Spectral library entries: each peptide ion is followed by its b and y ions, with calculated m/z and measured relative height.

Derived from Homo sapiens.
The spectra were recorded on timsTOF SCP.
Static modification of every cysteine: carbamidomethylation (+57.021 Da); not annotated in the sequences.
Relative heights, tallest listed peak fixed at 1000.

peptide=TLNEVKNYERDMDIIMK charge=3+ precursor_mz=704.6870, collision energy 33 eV
215.139 = 202 (b2)
278.153 = 411 (y2)
329.182 = 621 (b3)
391.237 = 548 (y3)
458.225 = 750 (b4)
504.321 = 500 (y4)
557.293 = 508 (b5)
619.348 = 282 (y5)
624.323 = 476 (b10 2+)
714.336 = 895 (y11 2+)
778.384 = 444 (y12 2+)
799.431 = 468 (b7)
804.870 = 573 (b13 2+)
827.918 = 1000 (y13 2+)
861.412 = 661 (b14 2+)
892.440 = 419 (y14 2+)
917.954 = 419 (b15 2+)
949.461 = 339 (y15 2+)

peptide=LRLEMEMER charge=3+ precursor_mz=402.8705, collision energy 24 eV
270.192 = 430 (b2)
304.162 = 391 (y2)
348.146 = 414 (y5 2+)
383.277 = 250 (b3)
435.202 = 1000 (y3)
512.319 = 797 (b4)
547.260 = 602 (y8 2+)
564.245 = 586 (y4)
643.360 = 703 (b5)
695.285 = 422 (y5)
772.402 = 414 (b6)
824.328 = 70 (y6)

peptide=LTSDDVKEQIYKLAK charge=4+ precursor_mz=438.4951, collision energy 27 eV
331.234 = 960 (y3)
459.329 = 880 (y4)
560.840 = 933 (y9 2+)
610.374 = 693 (y10 2+)
622.392 = 933 (y5)
667.888 = 1000 (y11 2+)
735.476 = 547 (y6)
992.578 = 707 (y8)

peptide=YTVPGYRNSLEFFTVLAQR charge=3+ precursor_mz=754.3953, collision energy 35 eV
265.118 = 542 (b2)
374.215 = 776 (y3)
487.299 = 1000 (y4)
586.367 = 500 (y5)
687.415 = 362 (y6)
834.483 = 479 (y7)
900.973 = 436 (y15 2+)
949.500 = 128 (y16 2+)
981.552 = 287 (y8)
1049.558 = 245 (y18 2+)
1151.584 = 372 (b10)
1280.627 = 96 (b11)

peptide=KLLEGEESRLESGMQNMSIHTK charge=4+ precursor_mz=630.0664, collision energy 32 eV
248.160 = 298 (y2)
355.270 = 347 (b3)
358.692 = 958 (y6 2+)
385.219 = 438 (y3)
415.713 = 455 (y7 2+)
498.303 = 446 (y4)
585.336 = 1000 (y5)
617.289 = 611 (y11 2+)
670.377 = 74 (b6)
686.359 = 711 (b12 2+)
714.870 = 818 (b13 2+)
716.376 = 413 (y6)
780.390 = 99 (b14 2+)
830.419 = 512 (y7)
844.420 = 744 (b15 2+)
924.441 = 645 (y16 2+)

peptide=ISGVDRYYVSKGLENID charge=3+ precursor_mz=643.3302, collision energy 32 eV
258.145 = 916 (b3)
361.172 = 687 (y3)
438.227 = 277 (y8 2+)
490.214 = 554 (y4)
603.298 = 892 (y5)
628.341 = 675 (b6)
660.320 = 470 (y6)
719.888 = 747 (b13 2+)
784.409 = 928 (b14 2+)
786.389 = 265 (y13 2+)
788.415 = 1000 (y7)
791.405 = 361 (b7)
841.431 = 578 (b15 2+)
864.434 = 590 (y15 2+)
875.447 = 663 (y8)
907.950 = 711 (y16 2+)
974.515 = 603 (y9)
1053.536 = 663 (b9)
1140.568 = 265 (b10)

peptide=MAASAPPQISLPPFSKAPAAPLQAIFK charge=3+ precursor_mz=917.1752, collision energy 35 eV
203.085 = 804 (b2)
274.122 = 1000 (b3)
361.154 = 870 (b4)
432.191 = 587 (b5)
528.316 = 967 (y10 2+)
529.244 = 478 (b6)
606.361 = 630 (y5)
812.432 = 728 (b16 2+)
841.985 = 457 (y16 2+)
847.950 = 707 (b17 2+)
867.439 = 739 (b9)
887.535 = 1000 (y8)
898.527 = 478 (y17 2+)
942.043 = 424 (y18 2+)
954.471 = 630 (b10)
1055.625 = 315 (y10)
1159.667 = 859 (y22 2+)

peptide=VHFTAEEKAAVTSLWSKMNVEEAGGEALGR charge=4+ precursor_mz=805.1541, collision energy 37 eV
232.140 = 214 (y2)
237.135 = 1000 (b2)
343.169 = 128 (b6 2+)
365.696 = 220 (y8 2+)
384.203 = 234 (b3)
416.262 = 98 (y4)
485.251 = 172 (b4)
507.256 = 193 (b9 2+)
542.775 = 196 (b10 2+)
545.304 = 190 (y5)
556.288 = 202 (b5)
592.309 = 39 (b11 2+)
601.294 = 27 (y12 2+)
602.326 = 217 (y6)
642.833 = 229 (b12 2+)
659.347 = 323 (y7)
685.330 = 205 (b6)
686.349 = 208 (b13 2+)
730.384 = 365 (y8)
730.862 = 220 (y14 2+)
742.891 = 291 (b14 2+)
774.378 = 163 (y15 2+)
814.373 = 329 (b7)
835.930 = 101 (b15 2+)
859.427 = 119 (y9)
867.417 = 282 (y16 2+)
879.446 = 154 (b16 2+)
942.468 = 131 (b8)
943.494 = 125 (b17 2+)
967.475 = 169 (y18 2+)
988.469 = 136 (y10)
1013.505 = 68 (b9)
1017.999 = 71 (y19 2+)
1066.036 = 252 (b19 2+)
1084.542 = 77 (b10)
1087.538 = 59 (y11)
1183.611 = 136 (b11)
1201.581 = 142 (y12)
1202.618 = 101 (y23 2+)
1332.621 = 83 (y13)

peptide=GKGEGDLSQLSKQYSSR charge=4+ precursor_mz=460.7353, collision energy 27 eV
262.151 = 303 (y2)
349.183 = 990 (y3)
372.188 = 242 (b4)
384.704 = 1000 (y6 2+)
428.220 = 778 (y7 2+)
484.762 = 667 (y8 2+)
512.246 = 646 (y4)
544.236 = 950 (b6)
548.791 = 576 (y9 2+)
592.307 = 384 (y10 2+)
600.815 = 475 (b12 2+)
640.305 = 455 (y5)
734.873 = 515 (y13 2+)
768.400 = 232 (y6)
855.432 = 818 (y7)
872.411 = 495 (b9)
968.516 = 303 (y8)

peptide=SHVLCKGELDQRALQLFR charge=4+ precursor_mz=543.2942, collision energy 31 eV
225.098 = 449 (b2)
322.187 = 107 (y2)
324.167 = 364 (b3)
435.271 = 312 (y3)
437.251 = 168 (b4)
452.280 = 70 (y7 2+)
456.224 = 187 (b8 2+)
516.309 = 1000 (y8 2+)
563.330 = 177 (y4)
570.279 = 242 (b10 2+)
573.823 = 309 (y9 2+)
597.281 = 131 (b5)
630.365 = 83 (y10 2+)
676.414 = 83 (y5)
694.886 = 330 (y11 2+)
723.397 = 358 (y12 2+)
725.376 = 67 (b6)
747.451 = 107 (y6)
787.444 = 257 (y13 2+)
867.459 = 321 (y14 2+)
973.536 = 43 (y16 2+)

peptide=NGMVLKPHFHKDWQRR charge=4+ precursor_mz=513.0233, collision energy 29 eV
303.112 = 483 (b3)
323.183 = 1000 (y4 2+)
331.220 = 678 (y2)
380.696 = 724 (y5 2+)
444.744 = 552 (y6 2+)
459.279 = 494 (y3)
512.773 = 115 (b9 2+)
513.273 = 919 (y7 2+)
586.807 = 747 (y8 2+)
643.360 = 609 (b6)
645.350 = 517 (b11 2+)
645.358 = 310 (y4)
655.337 = 552 (y9 2+)
703.863 = 724 (y10 2+)
767.911 = 540 (y11 2+)
888.480 = 437 (y6)

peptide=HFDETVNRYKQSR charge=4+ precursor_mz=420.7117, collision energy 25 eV
262.151 = 811 (y2)
285.135 = 394 (b2)
390.210 = 992 (y3)
400.162 = 701 (b3)
419.238 = 708 (y6 2+)
476.260 = 520 (y7 2+)
518.305 = 465 (y4)
525.794 = 1000 (y8 2+)
529.204 = 299 (b4)
576.318 = 402 (y9 2+)
630.252 = 244 (b5)
681.368 = 331 (y5)
1162.528 = 480 (b9)